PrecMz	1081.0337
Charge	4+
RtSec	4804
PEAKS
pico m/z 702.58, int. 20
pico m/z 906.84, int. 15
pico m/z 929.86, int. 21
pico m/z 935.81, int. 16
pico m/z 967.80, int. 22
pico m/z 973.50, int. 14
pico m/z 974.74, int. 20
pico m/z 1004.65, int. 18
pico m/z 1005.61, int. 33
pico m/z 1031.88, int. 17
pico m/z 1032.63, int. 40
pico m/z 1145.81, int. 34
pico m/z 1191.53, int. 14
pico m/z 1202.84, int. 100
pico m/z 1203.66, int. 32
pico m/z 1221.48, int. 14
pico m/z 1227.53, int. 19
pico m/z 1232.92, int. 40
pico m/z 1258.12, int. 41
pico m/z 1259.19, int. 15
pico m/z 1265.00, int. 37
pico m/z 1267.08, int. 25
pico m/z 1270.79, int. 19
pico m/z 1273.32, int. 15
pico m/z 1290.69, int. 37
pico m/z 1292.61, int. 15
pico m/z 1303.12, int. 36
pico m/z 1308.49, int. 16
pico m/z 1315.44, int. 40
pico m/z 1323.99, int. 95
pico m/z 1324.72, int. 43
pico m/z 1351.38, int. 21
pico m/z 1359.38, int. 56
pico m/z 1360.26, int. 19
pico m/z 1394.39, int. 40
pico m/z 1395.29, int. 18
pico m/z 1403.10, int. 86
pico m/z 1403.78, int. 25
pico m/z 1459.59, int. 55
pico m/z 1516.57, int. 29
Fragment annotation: 974.74 (y_17(2+)); 1145.81 (y_20(2+) +NID); 1202.84 (y_21(2+) +N); 1267.08 (y_22(2+) +Q); 1323.99 (y_23(2+) +D); 1403.10 (y_25(2+) +SA); 1516.57 (y_27(2+) +IL); 1232.92 (y_32(3+)); 1191.53 (b_10); 1290.69 (b_11 +V); 702.58 (y_12(2+) or b_12(2+)); 1031.88 (y_9 or y_18(2+)); 1270.79 (y_11-H2O or y_33(3+)); 1403.78 (y_12 or b_12); 1459.59 (b_26(2+) or y_26(2+))
Assignment: AVNINLC(+57.02)DMC(+57.02)VILSADQNNIDDTSLQDKEC(+57.02)ILASLNIK
Estimated confidence: low
Competing matches: AVNINLC(+57.02)DMC(+57.02)VILSANQNNIDDTSLQDKEC(+57.02)ILASLNIK as its M+1 isotope, very low

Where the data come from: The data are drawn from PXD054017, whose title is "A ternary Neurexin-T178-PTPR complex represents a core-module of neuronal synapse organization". Species in the dataset: Mus musculus and Rattus norvegicus. Peptides were generated by digestion with trypsin. Fragmentation used: CID. MS2 resolution: low (0.5 m/z tolerance).